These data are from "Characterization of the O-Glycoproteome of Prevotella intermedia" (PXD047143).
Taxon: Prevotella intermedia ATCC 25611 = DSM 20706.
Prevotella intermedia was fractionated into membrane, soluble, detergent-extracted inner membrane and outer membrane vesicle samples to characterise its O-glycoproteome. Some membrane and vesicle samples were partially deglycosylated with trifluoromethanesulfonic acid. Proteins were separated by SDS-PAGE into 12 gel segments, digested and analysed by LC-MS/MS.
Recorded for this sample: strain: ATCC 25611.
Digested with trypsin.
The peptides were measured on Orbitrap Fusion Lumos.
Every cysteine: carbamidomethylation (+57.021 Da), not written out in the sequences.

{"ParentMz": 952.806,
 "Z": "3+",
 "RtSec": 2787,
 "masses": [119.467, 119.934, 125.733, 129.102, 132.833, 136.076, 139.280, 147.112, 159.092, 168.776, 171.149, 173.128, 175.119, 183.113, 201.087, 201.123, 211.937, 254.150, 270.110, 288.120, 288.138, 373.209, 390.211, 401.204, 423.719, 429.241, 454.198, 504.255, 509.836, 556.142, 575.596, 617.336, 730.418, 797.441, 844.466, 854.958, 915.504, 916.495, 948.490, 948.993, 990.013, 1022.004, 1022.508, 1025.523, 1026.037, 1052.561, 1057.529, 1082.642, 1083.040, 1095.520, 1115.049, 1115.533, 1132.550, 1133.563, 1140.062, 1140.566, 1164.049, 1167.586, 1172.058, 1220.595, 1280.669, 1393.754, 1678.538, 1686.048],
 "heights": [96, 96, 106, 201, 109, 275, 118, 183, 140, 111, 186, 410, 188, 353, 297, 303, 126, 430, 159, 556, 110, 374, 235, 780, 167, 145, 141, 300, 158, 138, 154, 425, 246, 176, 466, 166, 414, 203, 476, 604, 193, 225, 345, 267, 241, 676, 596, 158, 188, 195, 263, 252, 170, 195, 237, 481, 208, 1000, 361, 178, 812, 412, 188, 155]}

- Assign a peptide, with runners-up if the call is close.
  - ISAEINDAM[+15.9949]GMNSLLIDHANILNSAGR, probability 95%

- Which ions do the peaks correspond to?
  y1+ 175.119; y4+ 390.211; y5+ 504.255; y6+ 617.336; y7+ 730.418; y8+ 844.466; y9+ 915.504; y10+ 1052.561; y11+ 1167.586; y12+ 1280.669; y13+ 1393.754; y15++ 797.441; y18++ 948.490; y19++ 1022.004; y20++ 1057.529; y21++ 1115.049; y22++ 1172.058; b2+ 201.123; b4+ 401.204; y19-CH4SO++ 990.013; y20-CH4SO++ 1025.523; y21-CH4SO++ 1083.040; y22-CH4SO++ 1140.062; b2-H2O+ 183.113; b3-H2O+ 254.150; a2+ 173.128; a4+ 373.209; AE internal 201.087; SAE-H2O internal 270.110; SAE internal 288.120; y18++ M+1 948.993; y19++ M+1 1022.508; y22-CH4SO++ M+1 1140.566

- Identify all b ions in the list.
  b2 and b4.

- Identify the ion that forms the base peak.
  Peak m/z 1167.586 -> y11+: the last 11 residues (DHANILNSAGR), charge 1+.

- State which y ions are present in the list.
  y1, y4, y5, y6, y7, y8, y9, y10, y11, y12, y13, y15, y18, y19, y20, y21 and y22.